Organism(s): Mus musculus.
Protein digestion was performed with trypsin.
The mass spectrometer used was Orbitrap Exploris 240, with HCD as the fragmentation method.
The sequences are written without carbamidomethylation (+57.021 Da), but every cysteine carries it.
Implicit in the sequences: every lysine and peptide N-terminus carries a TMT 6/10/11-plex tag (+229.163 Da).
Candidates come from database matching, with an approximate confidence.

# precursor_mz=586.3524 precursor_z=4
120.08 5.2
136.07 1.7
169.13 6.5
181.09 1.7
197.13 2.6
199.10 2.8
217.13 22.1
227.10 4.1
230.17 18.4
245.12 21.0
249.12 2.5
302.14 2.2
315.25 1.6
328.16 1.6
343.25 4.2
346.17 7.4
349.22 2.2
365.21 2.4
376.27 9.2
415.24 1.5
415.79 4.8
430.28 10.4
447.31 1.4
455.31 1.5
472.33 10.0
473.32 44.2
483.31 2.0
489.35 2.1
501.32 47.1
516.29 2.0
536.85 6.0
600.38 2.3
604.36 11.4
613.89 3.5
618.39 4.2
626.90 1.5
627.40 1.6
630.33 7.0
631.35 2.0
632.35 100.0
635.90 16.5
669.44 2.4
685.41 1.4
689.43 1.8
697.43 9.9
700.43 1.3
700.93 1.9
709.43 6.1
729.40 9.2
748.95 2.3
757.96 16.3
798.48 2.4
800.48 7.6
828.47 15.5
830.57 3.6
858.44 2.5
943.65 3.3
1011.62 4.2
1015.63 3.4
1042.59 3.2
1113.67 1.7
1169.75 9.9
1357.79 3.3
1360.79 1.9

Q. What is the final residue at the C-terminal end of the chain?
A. Lysine (K).

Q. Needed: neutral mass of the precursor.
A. 2341.380 Da, which is the difference m/z − 1.00728 multiplied by 4.

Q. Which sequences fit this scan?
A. LSAMPVPFTPELKPK
Conf.: secure

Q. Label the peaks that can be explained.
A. 632.35 b4, 501.32 b3, 473.32 y2, 217.13 PF-CO internal, 245.12 PF internal, 230.17 intact tag, 635.90 y7 2+, 757.96 y9 2+, 828.47 b6, 604.36 a4, 430.28 b2, 472.33 y4 2+, 1169.75 y6, 697.43 PELK internal, 729.40 b5, 376.27 y1, 800.48 a6, 346.17 PFT internal, 169.13 PV-CO internal, 709.43 y8 2+, 536.85 y5 2+, 120.08 Imm-F, 415.79 y3 2+, 343.25 b1, 227.10 PE internal, 830.57 y3, 943.65 y4, 199.10 TP internal, 197.13 PV internal, 249.12 FT internal, 748.95 y9-H2O 2+, 600.38 ELK internal, 483.31 b3-H2O, 700.93 y8-H2O 2+ 13C, 181.09 TP-H2O internal, 328.16 PFT-H2O internal, 627.40 y7-H2O 2+ 13C, 315.25 a1, 626.90 y7-H2O 2+, 455.31 y2-H2O, 700.43 y8-H2O 2+